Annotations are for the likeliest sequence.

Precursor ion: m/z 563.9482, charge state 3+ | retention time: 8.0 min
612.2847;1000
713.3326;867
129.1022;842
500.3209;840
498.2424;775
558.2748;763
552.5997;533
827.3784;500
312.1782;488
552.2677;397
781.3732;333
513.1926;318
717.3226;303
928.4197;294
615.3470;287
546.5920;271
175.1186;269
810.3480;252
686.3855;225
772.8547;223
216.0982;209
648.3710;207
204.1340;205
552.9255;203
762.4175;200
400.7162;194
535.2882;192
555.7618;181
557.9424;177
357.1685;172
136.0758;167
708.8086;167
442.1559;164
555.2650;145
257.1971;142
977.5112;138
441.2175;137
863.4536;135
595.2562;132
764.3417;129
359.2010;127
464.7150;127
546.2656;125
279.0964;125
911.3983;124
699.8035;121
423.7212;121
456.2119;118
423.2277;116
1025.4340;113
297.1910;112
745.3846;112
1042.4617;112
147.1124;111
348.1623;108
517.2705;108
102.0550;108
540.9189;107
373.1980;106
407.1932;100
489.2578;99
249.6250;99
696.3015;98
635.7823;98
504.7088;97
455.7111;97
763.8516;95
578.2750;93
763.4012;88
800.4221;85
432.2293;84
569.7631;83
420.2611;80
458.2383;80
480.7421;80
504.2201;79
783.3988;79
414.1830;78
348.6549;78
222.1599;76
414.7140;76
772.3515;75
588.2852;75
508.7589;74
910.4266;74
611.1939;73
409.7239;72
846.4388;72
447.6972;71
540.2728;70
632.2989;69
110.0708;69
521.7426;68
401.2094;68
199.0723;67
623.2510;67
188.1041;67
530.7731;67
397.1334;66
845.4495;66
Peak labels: 175.1186 -> y1, 312.1782 -> y2, 441.2175 -> y3, 498.2424 -> y4, 249.6250 -> y4^2, 612.2847 -> y5, 713.3326 -> y6, 357.1685 -> y6^2, 827.3784 -> y7, 928.4197 -> y8, 464.7150 -> y8^2, 1042.4617 -> y9, 521.7426 -> y9^2, 578.2750 -> y10^2, 635.7823 -> y11^2, 717.3226 -> y12^2, 781.3732 -> y13^2, 257.1971 -> b2, 129.1022 -> b2^2, 420.2611 -> b3, 535.2882 -> b4, 648.3710 -> b5, 762.4175 -> b6, 863.4536 -> b7, 432.2293 -> b7^2, 977.5112 -> b8, 489.2578 -> b8^2, 595.2562 -> y5-17, 696.3015 -> y6-17, 348.1623 -> y6-18^2, 348.6549 -> y6-17^2, 810.3480 -> y7-17, 910.4266 -> y8-18, 911.3983 -> y8-17, 455.7111 -> y8-18^2, 1025.4340 -> y9-17, 569.7631 -> y10-17^2, 708.8086 -> y12-17^2, 772.8547 -> y13-17^2, 517.2705 -> b4-18, 745.3846 -> b6-17, 373.1980 -> b6-17^2, 845.4495 -> b7-18, 846.4388 -> b7-17, 423.2277 -> b7-18^2, 423.7212 -> b7-17^2, 480.7421 -> b8-17^2, 530.7731 -> b9-18^2, 588.2852 -> b10-17^2, 557.9424 -> p-18^3, 558.2748 -> p-17^3, 188.1041 -> internal-NT-28, 216.0982 -> internal-NT, 279.0964 -> internal-YD, 407.1932 -> internal-KYD, 102.0550 -> Imm-E, 110.0708 -> Imm-H, 136.0758 -> Imm-Y
Best match: KKYDLNTNTNGEHR, high, 99%
Modified residues: none; Chemical formula: C70H112N24O25; Precursor error: -0.2 ppm; Bond coverage: 13 of 13; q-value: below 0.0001; Protein match: Na(+)-translocating NADH-quinone reductase subunit A (nqrA, F0RB65); Species: Cellulophaga lytica; Neutral mass: 1688.823 Da; Stretches of unproven order: none

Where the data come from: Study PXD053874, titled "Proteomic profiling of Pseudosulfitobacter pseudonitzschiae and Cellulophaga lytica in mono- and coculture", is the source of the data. Species in the dataset: Cellulophaga lytica and Pseudosulfitobacter pseudonitzschiae. Conditions of this sample: material: cells from agar colonies; medium: RMAR agar (1.2% agar). Protease: trypsin. Which instrument and fragmentation? Orbitrap Exploris 480 and HCD.